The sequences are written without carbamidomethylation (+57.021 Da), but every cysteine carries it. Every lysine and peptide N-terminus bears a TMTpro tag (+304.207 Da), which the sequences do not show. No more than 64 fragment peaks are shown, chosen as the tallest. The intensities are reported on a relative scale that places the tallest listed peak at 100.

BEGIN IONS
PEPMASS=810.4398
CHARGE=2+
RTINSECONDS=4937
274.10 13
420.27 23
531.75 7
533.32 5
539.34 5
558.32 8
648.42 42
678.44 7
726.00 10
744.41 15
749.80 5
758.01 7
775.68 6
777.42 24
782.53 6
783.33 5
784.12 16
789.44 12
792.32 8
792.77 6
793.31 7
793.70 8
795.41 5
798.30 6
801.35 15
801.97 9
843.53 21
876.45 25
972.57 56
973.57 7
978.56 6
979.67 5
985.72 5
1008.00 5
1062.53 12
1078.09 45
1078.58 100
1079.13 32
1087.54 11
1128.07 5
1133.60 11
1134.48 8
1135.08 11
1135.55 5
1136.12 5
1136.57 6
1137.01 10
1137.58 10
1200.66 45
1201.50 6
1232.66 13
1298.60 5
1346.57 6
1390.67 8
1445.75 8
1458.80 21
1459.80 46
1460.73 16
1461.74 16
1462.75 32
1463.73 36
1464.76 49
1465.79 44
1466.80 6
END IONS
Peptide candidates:
1) DLDEVWAVNVR	99%
PTMs: only the fixed ones; Molecular formula: C66[13C]7H115N17[15N]2O22; Monoisotopic mass: 1618.8640 Da; Matched intensity: 36%; Bonds covered: 10 of 10; From protein: 3-oxoacyl-[acyl-carrier protein] reductase (KY5_0707, A0A291Q2K7); Species: Streptomyces formicae; Precursor neutral mass: 1618.865 Da
Fragment assignments: 274.10 y2 | 420.27 b1 | 533.32 b2 | 558.32 y5 | 648.42 b3 | 744.41 y6 | 777.42 b4 | 801.35 precursor-H2O^2+ | 843.53 y7 | 876.45 b5 | 972.57 y8 | 973.57 y8 M+1 | 1062.53 b6 | 1087.54 y9 | 1133.60 b7 | 1134.48 b7 M+1 | 1200.66 y10 | 1201.50 y10 M+1 | 1232.66 b8 | 1346.57 b9 | 1445.75 b10

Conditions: Sampled organism(s): Streptomyces formicae. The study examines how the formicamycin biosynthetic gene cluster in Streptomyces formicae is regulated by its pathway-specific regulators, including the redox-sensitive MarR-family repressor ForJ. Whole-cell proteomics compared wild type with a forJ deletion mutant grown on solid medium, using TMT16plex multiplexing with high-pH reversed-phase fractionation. Recorded for this sample: material: whole-cell biomass; medium: SFM agar; time: 5 days growth. The proteins were cleaved with trypsin. Fragmentation by CID; spectra measured on Orbitrap Eclipse. MS2 resolution: low (0.5 m/z tolerance).